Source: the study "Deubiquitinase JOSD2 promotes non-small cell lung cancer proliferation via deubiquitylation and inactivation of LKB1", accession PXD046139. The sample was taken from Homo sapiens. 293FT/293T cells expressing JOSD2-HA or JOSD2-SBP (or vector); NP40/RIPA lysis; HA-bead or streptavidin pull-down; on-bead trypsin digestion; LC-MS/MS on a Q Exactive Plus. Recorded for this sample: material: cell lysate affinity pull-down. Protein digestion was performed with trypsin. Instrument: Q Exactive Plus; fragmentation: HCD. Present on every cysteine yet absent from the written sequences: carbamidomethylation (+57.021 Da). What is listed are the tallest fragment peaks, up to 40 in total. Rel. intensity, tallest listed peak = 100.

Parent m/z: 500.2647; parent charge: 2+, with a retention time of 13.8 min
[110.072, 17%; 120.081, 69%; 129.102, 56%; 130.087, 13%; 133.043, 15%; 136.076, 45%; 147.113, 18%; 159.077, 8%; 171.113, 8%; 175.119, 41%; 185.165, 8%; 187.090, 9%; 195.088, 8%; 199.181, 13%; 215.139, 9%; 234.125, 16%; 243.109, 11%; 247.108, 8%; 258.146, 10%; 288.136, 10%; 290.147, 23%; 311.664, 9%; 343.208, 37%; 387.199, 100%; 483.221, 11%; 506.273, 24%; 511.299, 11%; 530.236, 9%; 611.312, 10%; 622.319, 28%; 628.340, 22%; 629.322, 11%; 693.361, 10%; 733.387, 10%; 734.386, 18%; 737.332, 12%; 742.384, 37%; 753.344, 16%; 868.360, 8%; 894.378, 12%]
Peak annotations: y1 +R at 175.119, y2 +N(deam) at 290.147, y3 +P at 387.199, y5 +QI at 628.340, y6 +N at 742.384, b3 +SGL at 258.146, y5-NH3 at 611.312, b5-NH3 at 483.221, b7-NH3 at 693.361
Plausible peptides:
1) SGLNQIPN(deam)R - 99%
Calculated mass: 998.5145 Da; Precursor error: +0.3 ppm; Share of listed intensity explained: 32%; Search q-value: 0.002